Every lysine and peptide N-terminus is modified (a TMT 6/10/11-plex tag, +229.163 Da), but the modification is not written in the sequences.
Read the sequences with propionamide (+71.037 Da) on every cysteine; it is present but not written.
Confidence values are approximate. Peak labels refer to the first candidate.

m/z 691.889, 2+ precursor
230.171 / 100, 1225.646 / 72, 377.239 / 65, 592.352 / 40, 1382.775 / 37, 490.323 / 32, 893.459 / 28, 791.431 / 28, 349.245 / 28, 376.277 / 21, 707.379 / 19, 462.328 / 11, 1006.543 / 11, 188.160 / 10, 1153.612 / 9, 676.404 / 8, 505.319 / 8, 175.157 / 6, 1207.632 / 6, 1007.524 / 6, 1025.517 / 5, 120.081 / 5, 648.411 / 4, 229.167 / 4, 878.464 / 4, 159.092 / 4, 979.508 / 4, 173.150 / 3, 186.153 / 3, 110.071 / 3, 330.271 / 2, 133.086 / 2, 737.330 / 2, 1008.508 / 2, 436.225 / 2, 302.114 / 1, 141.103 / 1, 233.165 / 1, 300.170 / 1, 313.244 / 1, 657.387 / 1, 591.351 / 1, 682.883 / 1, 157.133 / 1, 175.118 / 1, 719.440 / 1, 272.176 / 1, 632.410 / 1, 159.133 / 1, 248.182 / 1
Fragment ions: 376.277 y1 +K; 505.319 y2 +E; 592.352 y3 +S; 707.379 y4 +N[Deamidated]; 893.459 y5 +W; 1006.543 y6 +I; 377.239 b1 +F; 490.323 b2 +I; 676.404 b3 +W; 791.431 b4 +N[Deamidated]; 878.464 b5 +S; 349.245 a1; 462.328 a2; 648.411 a3; 682.883 p-H2O++; 1382.775 p; 272.176 internal IW-CO; 300.170 internal IW; 302.114 internal WN[Deamidated]; 120.081 F immonium; 159.092 W immonium; 230.171 whole tag
Match: FIWN[Deamidated]SEK
Probability: 99%
Lower-ranked matches: n/a
Modified residues: deamidation on N4; Theoretical neutral mass: 1381.7647 Da; Bond coverage: 6 of 6; Protein: Sodium/potassium-transporting ATPase subunit beta-1 (Atp1b1, P14094); Protein positions: 15-21; Species: Mus musculus

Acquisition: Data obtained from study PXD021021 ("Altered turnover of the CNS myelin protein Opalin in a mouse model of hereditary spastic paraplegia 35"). This sample is of Mus musculus origin. The sample: material: brain myelin; mixed conditions: wild type and FA2H knockout at 6, 13 and 17 months. The digestion used trypsin. Source instrument: LTQ Orbitrap Velos. Fragment m/z values are singly charged equivalents where a charge could be assigned, and as recorded otherwise.